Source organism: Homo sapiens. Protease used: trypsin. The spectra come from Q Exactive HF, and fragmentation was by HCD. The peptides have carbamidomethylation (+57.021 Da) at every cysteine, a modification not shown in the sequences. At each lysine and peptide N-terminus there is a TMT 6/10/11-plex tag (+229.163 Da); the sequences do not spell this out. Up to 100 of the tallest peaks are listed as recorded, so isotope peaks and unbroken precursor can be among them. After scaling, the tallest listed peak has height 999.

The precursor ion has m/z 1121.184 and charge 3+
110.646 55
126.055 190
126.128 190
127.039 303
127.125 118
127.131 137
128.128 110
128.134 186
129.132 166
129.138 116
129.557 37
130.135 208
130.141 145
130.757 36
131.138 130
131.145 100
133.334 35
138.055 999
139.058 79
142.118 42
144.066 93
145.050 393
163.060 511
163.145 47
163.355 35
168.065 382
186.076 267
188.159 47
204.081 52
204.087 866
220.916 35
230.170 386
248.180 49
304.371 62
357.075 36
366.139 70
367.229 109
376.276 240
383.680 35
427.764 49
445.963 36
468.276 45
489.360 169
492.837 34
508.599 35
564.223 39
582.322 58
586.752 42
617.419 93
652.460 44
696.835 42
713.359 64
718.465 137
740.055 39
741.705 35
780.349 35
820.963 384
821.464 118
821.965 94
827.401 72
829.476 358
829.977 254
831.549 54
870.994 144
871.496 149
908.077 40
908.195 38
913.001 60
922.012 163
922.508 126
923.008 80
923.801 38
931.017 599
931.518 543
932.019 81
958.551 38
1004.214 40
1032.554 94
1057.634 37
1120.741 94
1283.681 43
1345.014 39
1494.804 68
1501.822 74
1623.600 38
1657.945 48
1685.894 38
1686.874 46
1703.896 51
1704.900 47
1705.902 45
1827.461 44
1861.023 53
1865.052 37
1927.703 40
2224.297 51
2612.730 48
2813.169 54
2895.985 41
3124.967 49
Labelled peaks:
376.276	y1 +K
489.360	y2 +L
617.419	y3 +Q
718.465	y4 +T
831.549	y5 +L
367.229	b1 +H
468.276	b2 +T
582.322	b3 +N
713.359	b4 +M
827.401	b5 +N
138.055	ox HexNAc fragment
144.066	ox HexNAc fragment
168.065	ox HexNAc-2H2O
186.076	ox HexNAc-H2O
204.087	ox HexNAc
366.139	ox HexHexNAc
829.476	Y0^2+
931.017	Y1^2+
1032.554	Y2^2+
1657.945	Y0
1861.023	Y1
230.170	tag ion
126.128	reporter
127.125	reporter
127.131	reporter
128.128	reporter
128.134	reporter
129.132	reporter
129.138	reporter
130.135	reporter
130.141	reporter
131.138	reporter
131.145	reporter
139.058	ox HexNAc fragment iso1
829.977	Y0^2+ iso1
931.518	Y1^2+ iso1
932.019	Y1^2+ iso2
Matches:
1) HTNMN(HexNAc2Hex8)LTQLK with an M+1 precursor, high, 90%
Monoisotopic mass: 3359.5200 Da | Intensity explained: 61% | Cleavages seen: 9 of 9 | Protein match: Serum paraoxonase/arylesterase 2 (PON2, Q15165) | Neutral mass: 3360.530 Da (M+1 peak) | Stretches of unproven order: none